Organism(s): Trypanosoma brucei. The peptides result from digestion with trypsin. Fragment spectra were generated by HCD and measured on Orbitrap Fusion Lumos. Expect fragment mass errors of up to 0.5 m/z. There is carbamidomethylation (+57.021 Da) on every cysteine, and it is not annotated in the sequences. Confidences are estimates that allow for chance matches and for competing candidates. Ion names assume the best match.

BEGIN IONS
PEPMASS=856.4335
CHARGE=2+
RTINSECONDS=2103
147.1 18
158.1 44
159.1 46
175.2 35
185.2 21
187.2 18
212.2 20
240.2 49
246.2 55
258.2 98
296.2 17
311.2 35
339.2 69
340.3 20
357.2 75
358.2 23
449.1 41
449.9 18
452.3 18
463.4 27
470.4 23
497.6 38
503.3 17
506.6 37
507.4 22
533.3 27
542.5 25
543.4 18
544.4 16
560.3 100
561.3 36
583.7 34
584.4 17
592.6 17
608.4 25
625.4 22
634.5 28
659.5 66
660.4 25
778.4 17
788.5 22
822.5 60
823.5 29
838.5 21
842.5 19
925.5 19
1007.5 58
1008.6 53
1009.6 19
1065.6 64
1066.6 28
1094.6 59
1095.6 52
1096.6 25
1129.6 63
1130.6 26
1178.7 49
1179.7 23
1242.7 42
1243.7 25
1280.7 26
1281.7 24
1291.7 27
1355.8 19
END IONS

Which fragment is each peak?
147.1: y1, 240.2: b2-H2O, 258.2: b2, 339.2: b3-H2O, 357.2: b3, 358.2: b3 M+1, 452.3: b4-H2O, 470.4: b4, 533.3: y4-H2O, 608.4: y5, 842.5: y7, 1129.6: y10, 1130.6: y10 M+1, 1242.7: y11, 1243.7: y11 M+1, 1355.8: y12

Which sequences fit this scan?
EQVILGTEYAGEM(ox)KK [99%]

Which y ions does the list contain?
y1, y5, y7, y10, y11 and y12.

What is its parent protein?
Phosphoenolpyruvate carboxykinase (ATP), glycosomal (P13735), residues 172 to 186.

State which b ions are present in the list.
b2, b3 and b4.